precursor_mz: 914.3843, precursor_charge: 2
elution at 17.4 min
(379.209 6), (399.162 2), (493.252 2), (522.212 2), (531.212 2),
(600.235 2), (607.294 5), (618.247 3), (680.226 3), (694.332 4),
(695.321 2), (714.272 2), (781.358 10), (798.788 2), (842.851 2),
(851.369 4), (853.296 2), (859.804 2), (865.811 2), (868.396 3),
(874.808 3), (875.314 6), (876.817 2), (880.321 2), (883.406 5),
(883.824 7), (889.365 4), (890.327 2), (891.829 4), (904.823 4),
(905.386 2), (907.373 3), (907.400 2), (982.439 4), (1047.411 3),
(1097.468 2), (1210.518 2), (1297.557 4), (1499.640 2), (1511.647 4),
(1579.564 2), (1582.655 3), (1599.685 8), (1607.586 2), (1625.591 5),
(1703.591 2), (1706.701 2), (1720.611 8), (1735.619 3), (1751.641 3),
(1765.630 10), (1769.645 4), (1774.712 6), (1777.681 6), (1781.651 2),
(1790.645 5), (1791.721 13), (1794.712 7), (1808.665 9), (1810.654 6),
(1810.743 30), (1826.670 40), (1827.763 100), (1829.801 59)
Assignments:
379.21  y3
399.16  b4-18
493.25  y4
531.21  b5
600.24  b6-18
607.29  y5
618.25  b6
694.33  y6
714.27  b7-18
781.36  y7
851.37  y8-17
868.40  y8
905.39  p-18^2
982.44  y9
1047.41  b10
1210.52  y11
1297.56  y12
1582.66  y15-17
1599.69  y15
1827.76  p
Suggested sequence: NNSTNSNNNSSSNNGFR
Estimated confidence: 0.99
Theoretical neutral mass: 1826.7528 Da
Precursor mass error: +0.7 ppm
Cleavages seen: 10 of 16
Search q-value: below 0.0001
From protein: Translation initiation factor IF-2 (D1632_09330, A0A3M7LAM7)
Location: 133-149
Organism: Chryseobacterium nematophagum
Stretches of unproven order: S3-N5, G15-R17

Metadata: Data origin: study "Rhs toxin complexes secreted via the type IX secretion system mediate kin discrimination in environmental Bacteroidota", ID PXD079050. The sample is from Chryseobacterium nematophagum. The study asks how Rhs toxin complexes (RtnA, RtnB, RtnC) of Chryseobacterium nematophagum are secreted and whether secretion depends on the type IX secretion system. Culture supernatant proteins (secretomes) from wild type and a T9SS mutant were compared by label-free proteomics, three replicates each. Sample details: material: culture supernatant (secreted proteins); genotype: wild type; time: overnight culture; extract: TCA precipitation. Digested with trypsin. Run on timsTOF HT.